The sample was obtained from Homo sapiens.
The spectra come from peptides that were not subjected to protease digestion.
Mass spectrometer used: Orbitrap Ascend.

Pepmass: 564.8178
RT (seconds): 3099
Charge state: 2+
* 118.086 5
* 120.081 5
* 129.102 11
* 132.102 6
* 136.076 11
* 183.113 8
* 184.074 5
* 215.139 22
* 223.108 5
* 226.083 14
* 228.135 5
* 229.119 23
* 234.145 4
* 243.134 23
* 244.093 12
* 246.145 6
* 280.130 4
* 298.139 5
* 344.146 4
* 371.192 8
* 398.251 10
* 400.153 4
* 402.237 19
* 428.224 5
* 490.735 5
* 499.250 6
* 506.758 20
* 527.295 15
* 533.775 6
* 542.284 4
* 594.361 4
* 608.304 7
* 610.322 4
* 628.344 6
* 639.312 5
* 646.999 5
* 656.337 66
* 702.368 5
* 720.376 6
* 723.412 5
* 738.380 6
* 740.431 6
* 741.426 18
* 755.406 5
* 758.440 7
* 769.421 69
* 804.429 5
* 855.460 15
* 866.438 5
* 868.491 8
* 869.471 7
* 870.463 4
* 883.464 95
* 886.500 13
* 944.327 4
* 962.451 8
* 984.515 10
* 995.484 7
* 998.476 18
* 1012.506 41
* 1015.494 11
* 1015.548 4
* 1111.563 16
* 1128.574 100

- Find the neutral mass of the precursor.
  1127.621 Da, calculated as (m/z − 1.00728) × 2.

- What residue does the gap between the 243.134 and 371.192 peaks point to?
  The interval measures 128.058 and matches glutamine (Q), residue mass 128.059.

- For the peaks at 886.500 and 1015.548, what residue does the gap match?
  The distance between the peaks is 129.048, which fits the residue mass of glutamate (E), 129.043.

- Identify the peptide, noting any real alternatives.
  #1 LEQERVIEL | 95%

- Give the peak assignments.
  * 132.10 = y1+
* 215.14 = a2+
* 243.13 = b2+
* 371.19 = b3+
* 628.34 = a5+
* 639.31 = b5-NH3+
* 656.34 = b5+
* 738.38 = b6-NH3+
* 740.43 = y6-H2O+
* 755.41 = b6+
* 758.44 = y6+
* 868.49 = b7+
* 869.47 = y7-NH3+
* 886.50 = y7+
* 1015.55 = y8+

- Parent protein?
  Oxidoreductase NAD-binding domain-containing protein 1 (OXNAD1, Q96HP4), residues 120 to 128.

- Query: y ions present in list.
  y1, y6, y7 and y8.

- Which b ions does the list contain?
  b2, b3, b5, b6 and b7.